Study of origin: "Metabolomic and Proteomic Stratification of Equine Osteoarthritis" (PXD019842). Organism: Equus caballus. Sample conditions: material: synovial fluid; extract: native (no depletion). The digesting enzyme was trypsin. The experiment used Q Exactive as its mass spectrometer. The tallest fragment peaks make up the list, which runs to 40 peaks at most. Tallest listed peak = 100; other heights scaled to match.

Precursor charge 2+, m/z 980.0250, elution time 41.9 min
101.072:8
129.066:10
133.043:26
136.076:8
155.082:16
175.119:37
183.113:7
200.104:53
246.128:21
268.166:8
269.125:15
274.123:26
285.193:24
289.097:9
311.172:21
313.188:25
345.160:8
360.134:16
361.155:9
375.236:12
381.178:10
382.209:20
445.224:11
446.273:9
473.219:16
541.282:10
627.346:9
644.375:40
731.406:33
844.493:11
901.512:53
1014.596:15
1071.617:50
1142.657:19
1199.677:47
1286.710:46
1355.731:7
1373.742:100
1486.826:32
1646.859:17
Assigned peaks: y1 = 175.119, y3 = 375.236, y4 = 446.273, y6 = 644.375, y7 = 731.406, y8 = 844.493, y9 = 901.512, y10 = 1014.596, y11 = 1071.617, y12 = 1142.657, y13 = 1199.677, y14 = 1286.710, y15 = 1373.742, y16 = 1486.826, y17 = 1646.859, b2 = 129.066, b3 = 200.104, b4 = 313.188, b5 = 473.219, y6-NH3 = 627.346, y15-H2O = 1355.731, a2 = 101.072, a4 = 285.193, a5 = 445.224, LC(cam)-CO internal = 246.128, LC(cam) internal = 274.123, ALC(cam) internal = 345.160, C(cam)LS internal = 361.155, immonium C(cam) = 133.043
ID: AGALC(cam)LSSGAGLGLSPTASLR (99%)
PTMs: carbamidomethylation on C5
Chemical formula: C82H143N25O28S
Calculated monoisotopic mass: 1958.0255 Da
Mass error: +5.1 ppm
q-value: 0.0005
Taxon: Equus caballus
Measured neutral mass: 1958.035 Da